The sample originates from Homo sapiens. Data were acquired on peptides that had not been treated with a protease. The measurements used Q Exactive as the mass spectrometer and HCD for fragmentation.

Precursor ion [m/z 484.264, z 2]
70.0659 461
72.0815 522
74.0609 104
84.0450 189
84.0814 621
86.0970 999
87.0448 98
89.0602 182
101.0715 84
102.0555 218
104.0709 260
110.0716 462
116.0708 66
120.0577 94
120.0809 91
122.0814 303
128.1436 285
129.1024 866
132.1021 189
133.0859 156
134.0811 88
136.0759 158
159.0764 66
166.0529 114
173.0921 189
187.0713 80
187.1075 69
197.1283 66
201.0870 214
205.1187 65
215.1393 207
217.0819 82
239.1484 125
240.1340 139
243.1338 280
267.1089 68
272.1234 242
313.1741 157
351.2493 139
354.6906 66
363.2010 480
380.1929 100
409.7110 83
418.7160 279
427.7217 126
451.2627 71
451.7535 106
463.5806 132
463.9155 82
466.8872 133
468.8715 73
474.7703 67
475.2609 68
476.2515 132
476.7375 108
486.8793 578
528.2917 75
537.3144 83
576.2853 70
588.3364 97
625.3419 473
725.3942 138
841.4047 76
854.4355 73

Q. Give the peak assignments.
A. y1 at 132.10 | y5 at 588.34 | y6 at 725.39 | y6^2 at 363.20 | y7 at 854.44 | y7^2 at 427.72 | b2 at 243.13 | b3 at 380.19 | b7^2 at 418.72 | y6-17^2 at 354.69 | b7-18^2 at 409.71 | a2 at 215.14 | precursor-18^2 at 475.26 | immonium E-18 at 84.05 | immonium K-17 at 84.08 | immonium L/I at 86.10 | immonium Q at 101.07 | immonium E at 102.06 | immonium H at 110.07

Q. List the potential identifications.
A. IEHAQKEL, 95%

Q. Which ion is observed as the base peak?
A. The peak at m/z 86.0970 is the ion immonium L/I, which here means the immonium ion of leucine or isoleucine.

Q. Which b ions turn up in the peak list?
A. b2, b3 and b7.

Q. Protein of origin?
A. Pre-mRNA-splicing factor SPF27 (BCAS2, O75934), residues 146 to 153.